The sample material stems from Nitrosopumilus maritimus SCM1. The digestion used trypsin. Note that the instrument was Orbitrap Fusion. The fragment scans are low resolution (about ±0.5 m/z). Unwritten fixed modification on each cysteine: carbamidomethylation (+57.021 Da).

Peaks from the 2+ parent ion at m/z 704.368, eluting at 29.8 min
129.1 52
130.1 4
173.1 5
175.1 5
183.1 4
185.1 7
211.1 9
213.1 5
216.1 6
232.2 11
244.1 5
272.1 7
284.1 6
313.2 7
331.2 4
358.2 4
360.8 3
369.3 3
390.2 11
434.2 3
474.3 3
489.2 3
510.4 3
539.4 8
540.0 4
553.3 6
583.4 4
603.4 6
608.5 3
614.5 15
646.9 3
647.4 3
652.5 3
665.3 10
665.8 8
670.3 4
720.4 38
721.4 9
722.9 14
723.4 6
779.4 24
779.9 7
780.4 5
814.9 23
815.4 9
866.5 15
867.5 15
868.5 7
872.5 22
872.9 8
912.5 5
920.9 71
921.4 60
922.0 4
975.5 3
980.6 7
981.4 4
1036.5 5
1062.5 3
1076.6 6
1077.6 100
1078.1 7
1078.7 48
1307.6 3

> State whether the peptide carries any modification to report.
No.

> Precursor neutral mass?
Applying (m/z − 1.00728) × 2 yields 1406.721 Da.

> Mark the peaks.
232.2 is y2 +GR, 720.4 is y6, 360.8 is y6^2, 867.5 is y7 +F, 434.2 is y7^2, 980.6 is y8 +L, 1077.6 is y9 +P, 539.4 is y9^2, 603.4 is y10^2 +K, 646.9 is y11^2 +S, 331.2 is b3 +DSK, 185.1 is b2-H2O, 313.2 is b3-H2O, 670.3 is b6-H2O, 721.4 is y6 isotope, 868.5 is y7 isotope, 981.4 is y8 isotope

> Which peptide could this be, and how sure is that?
DSKPLFPLYDGR
P(correct): 0.99

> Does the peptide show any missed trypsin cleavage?
Count: 0.